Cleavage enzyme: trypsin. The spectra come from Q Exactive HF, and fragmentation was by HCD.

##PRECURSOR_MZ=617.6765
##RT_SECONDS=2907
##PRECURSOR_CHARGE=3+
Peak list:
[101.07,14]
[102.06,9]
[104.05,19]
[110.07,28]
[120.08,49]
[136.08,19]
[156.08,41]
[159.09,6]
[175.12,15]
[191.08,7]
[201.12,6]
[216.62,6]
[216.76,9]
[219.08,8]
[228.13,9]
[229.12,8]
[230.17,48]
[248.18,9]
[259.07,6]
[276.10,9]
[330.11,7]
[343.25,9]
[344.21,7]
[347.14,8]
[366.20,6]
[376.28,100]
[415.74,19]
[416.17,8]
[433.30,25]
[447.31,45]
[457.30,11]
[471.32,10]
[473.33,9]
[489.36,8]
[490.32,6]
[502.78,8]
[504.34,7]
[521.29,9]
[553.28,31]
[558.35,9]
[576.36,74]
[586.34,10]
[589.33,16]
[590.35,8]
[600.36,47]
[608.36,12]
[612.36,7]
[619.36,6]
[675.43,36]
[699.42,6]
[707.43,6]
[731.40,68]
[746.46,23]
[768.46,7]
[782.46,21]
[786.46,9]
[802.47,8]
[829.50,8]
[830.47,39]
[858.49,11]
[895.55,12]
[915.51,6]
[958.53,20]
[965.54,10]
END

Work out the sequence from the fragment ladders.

Charge 3+ and m/z 617.6765 put the neutral mass of the precursor at 1850.008 Da.

Reading from the C-terminal end, the y series starts at water plus a proton (19.018):
y1 376.28: +357.26 = K(+229.16)
y2 447.31: +71.03 = A
y3 576.36: +129.05 = E
y4 675.43: +99.07 = V
y5 746.46: +71.03 = A
The gap from the last y ion to the whole peptide (MH+) is 1104.55, which corresponds to a gap, not read here

b ladder, starting at 1.007 for a proton, read from the N-terminus:
b(n) 471.32: +470.31 = a gap that could be L/I + Q, after taking off the terminal +229.16
b(n) 600.36: +129.04 = E
b(n) 731.40: +131.04 = M
b(n) 830.47: +99.07 = V
b(n) 958.53: +128.06 = Q

From b 958.53, y 746.46 and the neutral mass: 147.03 = M(+15.99)

Putting the steps together: <gap 470.31>EMVQM(+15.99)AVEAK(+229.16). This is not a full sequence.

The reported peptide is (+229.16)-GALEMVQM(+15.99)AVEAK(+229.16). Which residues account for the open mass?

(+229.16)-GAL weighs 470.306, for the gap of 470.31.
Peptide mass: 1850.005 Da (calculated).

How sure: high
Labelled peaks:
* 376.28 = y1
* 576.36 = y3
* 731.40 = b5
* 230.17 = whole tag
* 600.36 = b4
* 447.31 = y2
* 830.47 = b6
* 675.43 = y4
* 746.46 = y5
* 958.53 = b7
* 104.05 = imm(M)
* 101.07 = imm(Q)
* 471.32 = b3
* 102.06 = imm(E)
* 558.35 = y3-H2O
* 276.10 = int QM(+15.99)
* 228.13 = int VQ
* 347.14 = int QM(+15.99)A
* 229.12 = int VE
* 829.50 = y6-CH4SO
* 802.47 = a6
* 219.08 = int M(+15.99)A
* 191.08 = int M(+15.99)A-CO
* 201.12 = int VE-CO